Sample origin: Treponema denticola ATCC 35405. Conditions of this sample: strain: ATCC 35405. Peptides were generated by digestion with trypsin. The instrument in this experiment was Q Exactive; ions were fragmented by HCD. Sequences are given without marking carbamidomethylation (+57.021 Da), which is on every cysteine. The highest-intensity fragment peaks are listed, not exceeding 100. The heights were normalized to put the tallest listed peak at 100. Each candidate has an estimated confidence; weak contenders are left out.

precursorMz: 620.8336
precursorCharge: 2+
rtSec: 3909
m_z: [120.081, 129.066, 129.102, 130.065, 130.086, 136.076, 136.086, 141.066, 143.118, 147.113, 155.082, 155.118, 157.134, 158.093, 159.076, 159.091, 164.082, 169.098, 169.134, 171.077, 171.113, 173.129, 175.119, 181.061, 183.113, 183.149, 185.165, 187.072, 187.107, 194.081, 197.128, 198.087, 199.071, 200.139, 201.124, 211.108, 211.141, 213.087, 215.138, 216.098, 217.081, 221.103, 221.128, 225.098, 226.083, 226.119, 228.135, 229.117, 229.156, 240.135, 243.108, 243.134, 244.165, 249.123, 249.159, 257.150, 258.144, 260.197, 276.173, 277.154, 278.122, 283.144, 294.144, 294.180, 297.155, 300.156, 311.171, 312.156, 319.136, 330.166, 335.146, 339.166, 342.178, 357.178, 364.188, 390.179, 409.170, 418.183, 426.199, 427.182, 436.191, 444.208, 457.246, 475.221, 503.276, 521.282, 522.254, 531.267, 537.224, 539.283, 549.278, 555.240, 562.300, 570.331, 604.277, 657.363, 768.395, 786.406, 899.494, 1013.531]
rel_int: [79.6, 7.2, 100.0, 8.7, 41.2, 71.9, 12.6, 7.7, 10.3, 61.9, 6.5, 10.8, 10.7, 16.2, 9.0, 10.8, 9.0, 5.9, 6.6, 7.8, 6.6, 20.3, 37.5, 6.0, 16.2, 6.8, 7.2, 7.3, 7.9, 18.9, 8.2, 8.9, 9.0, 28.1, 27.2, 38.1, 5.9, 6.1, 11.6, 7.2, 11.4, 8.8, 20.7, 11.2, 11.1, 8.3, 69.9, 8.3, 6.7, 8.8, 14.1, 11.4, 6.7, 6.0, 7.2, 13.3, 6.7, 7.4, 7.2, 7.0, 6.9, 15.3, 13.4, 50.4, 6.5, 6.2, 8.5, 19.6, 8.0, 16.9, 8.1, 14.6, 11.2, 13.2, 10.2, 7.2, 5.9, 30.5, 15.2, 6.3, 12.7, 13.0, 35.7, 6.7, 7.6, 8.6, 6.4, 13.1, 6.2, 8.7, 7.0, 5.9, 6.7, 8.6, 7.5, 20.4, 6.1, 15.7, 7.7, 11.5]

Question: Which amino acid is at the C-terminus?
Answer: Lysine, written K.

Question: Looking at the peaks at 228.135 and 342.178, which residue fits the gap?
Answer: Gap: 114.043 | Match: asparagine (N) | Residue mass: 114.043

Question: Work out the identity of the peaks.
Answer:
m/z 147.113: y1
m/z 294.180: y2
m/z 457.246: y3
m/z 570.331: y4
m/z 657.363: y5
m/z 786.406: y6
m/z 899.494: y7
m/z 1013.531: y8
m/z 228.135: b2
m/z 342.178: b3
m/z 129.102: y1-H2O
m/z 130.086: y1-NH3
m/z 276.173: y2-H2O
m/z 277.154: y2-NH3
m/z 768.395: y6-H2O
m/z 211.108: b2-NH3
m/z 200.139: a2
m/z 312.156: int LES-H2O
m/z 330.166: int LES
m/z 339.166: int NLE-H2O
m/z 357.178: int NLE
m/z 364.188: int SLY
m/z 444.208: int NLES
m/z 120.081: immonium F
m/z 136.076: immonium Y

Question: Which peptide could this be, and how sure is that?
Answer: VQNLESLYFK, probability 0.99

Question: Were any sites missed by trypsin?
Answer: None.

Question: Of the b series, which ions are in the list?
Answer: b2 and b3.

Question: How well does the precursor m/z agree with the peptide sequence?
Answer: Theory gives m/z 620.8322; the error is then +2.2 ppm.

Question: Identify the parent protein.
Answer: M23/M37 peptidase domain protein (TDE_2189, Q73KM8), residues 171 to 180.